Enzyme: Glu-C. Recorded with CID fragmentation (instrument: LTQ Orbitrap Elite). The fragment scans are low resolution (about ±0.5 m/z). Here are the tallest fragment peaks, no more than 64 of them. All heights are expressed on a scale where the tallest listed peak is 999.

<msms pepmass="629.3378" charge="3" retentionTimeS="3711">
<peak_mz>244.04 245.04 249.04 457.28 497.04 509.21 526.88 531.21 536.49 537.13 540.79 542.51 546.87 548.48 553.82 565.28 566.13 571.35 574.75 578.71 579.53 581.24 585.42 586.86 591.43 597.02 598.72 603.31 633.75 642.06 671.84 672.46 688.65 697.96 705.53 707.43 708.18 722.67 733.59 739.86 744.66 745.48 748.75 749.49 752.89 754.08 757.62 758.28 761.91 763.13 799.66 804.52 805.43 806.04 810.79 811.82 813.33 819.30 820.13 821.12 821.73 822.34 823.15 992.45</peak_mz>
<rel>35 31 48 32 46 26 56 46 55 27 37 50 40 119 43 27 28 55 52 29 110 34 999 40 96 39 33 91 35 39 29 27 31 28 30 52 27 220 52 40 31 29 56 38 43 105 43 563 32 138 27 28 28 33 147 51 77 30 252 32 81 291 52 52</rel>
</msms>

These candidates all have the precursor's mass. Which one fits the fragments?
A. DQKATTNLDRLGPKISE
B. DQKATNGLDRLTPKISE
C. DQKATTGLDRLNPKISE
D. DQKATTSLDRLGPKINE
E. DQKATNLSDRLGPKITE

E, i.e. DQKATNLSDRLGPKITE. Matches among the b and y ions: 6 for A, 6 for B, 7 for C, 6 for D and 11 for E.

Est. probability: 0.98
Ions assigned: 249.04 -> y_2+, 457.28 -> y_8++, 722.67 -> y_13++, 758.28 -> y_14++, 822.34 -> y_15++, 548.48 -> y_15+++, 591.43 -> y_16+++, 244.04 -> b_2+, 763.13 -> b_14++, 754.08 -> b_14-H2O++, 585.42 -> y_16-H2O+++ or y_16-NH3+++, 810.79 -> b_15-H2O++ or b_15-NH3++